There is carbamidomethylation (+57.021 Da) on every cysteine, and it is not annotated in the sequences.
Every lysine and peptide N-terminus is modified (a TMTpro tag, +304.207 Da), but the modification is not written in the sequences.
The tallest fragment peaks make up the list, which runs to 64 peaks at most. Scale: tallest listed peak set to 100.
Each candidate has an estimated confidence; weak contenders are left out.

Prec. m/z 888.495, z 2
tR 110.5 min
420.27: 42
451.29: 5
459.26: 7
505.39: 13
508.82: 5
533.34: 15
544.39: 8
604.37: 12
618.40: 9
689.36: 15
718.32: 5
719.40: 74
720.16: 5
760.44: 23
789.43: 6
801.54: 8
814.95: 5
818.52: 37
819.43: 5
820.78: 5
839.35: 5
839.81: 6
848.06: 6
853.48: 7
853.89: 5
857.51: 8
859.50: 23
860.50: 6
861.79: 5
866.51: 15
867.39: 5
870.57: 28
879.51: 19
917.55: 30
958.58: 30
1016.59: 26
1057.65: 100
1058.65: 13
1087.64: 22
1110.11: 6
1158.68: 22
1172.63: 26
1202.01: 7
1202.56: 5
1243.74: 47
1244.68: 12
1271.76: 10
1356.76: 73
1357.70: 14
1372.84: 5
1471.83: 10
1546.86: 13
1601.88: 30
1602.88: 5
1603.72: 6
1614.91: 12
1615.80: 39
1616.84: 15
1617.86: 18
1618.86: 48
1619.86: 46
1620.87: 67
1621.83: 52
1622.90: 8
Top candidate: DIADVVVAALTGGDR
Confidence in the match: 99%
Close rivals: none close
PTMs: only the fixed ones; Molecular formula: C70[13C]7H131N19[15N]2O26; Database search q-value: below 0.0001; Source protein: NAD(P)-binding domain-containing protein (KY5_6352c, A0A291QHT2); Taxon: Streptomyces formicae; Precursor neutral mass: 1774.975 Da; Order not fixed by the main ion series: G12-D14
Annotation:
420.27: 42 = b1+
451.29: 5 = ?
459.26: 7 = ?
505.39: 13 = a2+
508.82: 5 = ?
533.34: 15 = b2+
544.39: 8 = ?
604.37: 12 = b3+
618.40: 9 = y6+
689.36: 15 = y7+
718.32: 5 = ?
719.40: 74 = b4+
720.16: 5 = ?
760.44: 23 = y8+
789.43: 6 = ?
801.54: 8 = ?
814.95: 5 = ?
818.52: 37 = b5+
819.43: 5 = b5+ isotope
820.78: 5 = ?
839.35: 5 = ?
839.81: 6 = ?
848.06: 6 = ?
853.48: 7 = ?
853.89: 5 = ?
857.51: 8 = ?
859.50: 23 = y9+
860.50: 6 = y9+ isotope
861.79: 5 = ?
866.51: 15 = ?
867.39: 5 = ?
870.57: 28 = ?
879.51: 19 = p-H2O++
917.55: 30 = b6+
958.58: 30 = y10+
1016.59: 26 = b7+
1057.65: 100 = y11+
1058.65: 13 = y11+ isotope
1087.64: 22 = b8+
1110.11: 6 = ?
1158.68: 22 = b9+
1172.63: 26 = y12+
1202.01: 7 = ?
1202.56: 5 = ?
1243.74: 47 = y13+
1244.68: 12 = y13+ isotope
1271.76: 10 = b10+
1356.76: 73 = y14+
1357.70: 14 = y14+ isotope
1372.84: 5 = b11+
1471.83: 10 = ?
1546.86: 13 = ?
1601.88: 30 = b14+
1602.88: 5 = b14+ isotope
1603.72: 6 = ?
1614.91: 12 = ?
1615.80: 39 = ?
1616.84: 15 = ?
1617.86: 18 = ?
1618.86: 48 = ?
1619.86: 46 = ?
1620.87: 67 = ?
1621.83: 52 = ?
1622.90: 8 = ?

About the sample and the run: The sample originates from Streptomyces formicae. Sample details: material: whole-cell biomass; medium: SFM agar; time: 5 days growth. The peptides result from digestion with trypsin. Mass spectrometer Orbitrap Eclipse, fragmentation CID. The fragment scans are low resolution (about ±0.5 m/z).